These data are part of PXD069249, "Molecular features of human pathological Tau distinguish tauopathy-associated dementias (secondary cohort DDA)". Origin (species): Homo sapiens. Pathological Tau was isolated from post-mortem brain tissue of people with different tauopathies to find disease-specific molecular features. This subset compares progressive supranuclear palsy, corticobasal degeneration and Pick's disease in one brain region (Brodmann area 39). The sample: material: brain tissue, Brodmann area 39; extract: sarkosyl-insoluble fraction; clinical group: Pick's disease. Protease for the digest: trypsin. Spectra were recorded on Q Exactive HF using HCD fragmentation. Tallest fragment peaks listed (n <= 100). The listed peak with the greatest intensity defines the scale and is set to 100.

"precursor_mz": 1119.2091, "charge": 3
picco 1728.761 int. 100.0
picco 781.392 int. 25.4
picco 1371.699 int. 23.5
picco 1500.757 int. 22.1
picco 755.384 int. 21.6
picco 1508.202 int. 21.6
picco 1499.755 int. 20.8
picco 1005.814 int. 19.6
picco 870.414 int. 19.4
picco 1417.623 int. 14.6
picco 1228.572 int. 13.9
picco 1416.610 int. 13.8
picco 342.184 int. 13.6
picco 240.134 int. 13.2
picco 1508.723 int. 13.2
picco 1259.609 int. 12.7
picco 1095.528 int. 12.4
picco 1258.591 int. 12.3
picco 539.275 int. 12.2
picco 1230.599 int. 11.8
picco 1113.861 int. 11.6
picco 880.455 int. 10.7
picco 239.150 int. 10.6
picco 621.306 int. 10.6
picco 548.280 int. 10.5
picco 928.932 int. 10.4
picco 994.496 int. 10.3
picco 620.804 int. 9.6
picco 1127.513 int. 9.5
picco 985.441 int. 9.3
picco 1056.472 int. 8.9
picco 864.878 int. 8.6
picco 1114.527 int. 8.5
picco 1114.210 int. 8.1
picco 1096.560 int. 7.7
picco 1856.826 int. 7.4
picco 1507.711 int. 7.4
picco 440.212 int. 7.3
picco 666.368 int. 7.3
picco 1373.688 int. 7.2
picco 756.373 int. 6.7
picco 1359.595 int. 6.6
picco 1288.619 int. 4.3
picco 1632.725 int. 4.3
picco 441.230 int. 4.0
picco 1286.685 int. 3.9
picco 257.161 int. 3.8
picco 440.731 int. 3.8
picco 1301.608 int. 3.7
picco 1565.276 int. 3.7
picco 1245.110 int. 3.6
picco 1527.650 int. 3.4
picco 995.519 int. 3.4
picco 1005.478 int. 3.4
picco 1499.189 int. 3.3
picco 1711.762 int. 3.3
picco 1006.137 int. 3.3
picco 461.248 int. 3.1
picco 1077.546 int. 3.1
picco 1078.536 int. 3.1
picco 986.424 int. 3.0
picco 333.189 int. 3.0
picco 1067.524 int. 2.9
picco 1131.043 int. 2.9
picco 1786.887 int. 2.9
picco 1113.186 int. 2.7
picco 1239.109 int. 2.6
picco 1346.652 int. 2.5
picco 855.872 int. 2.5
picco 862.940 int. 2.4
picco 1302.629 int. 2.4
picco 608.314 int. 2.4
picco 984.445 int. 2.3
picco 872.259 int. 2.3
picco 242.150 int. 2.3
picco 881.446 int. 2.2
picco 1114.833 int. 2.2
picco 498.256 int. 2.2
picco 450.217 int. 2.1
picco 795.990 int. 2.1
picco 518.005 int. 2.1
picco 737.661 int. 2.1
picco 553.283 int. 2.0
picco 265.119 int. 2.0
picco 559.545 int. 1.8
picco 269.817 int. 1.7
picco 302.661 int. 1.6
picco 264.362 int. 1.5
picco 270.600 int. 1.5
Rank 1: unidentified
Neutral mass: 3354.605 Da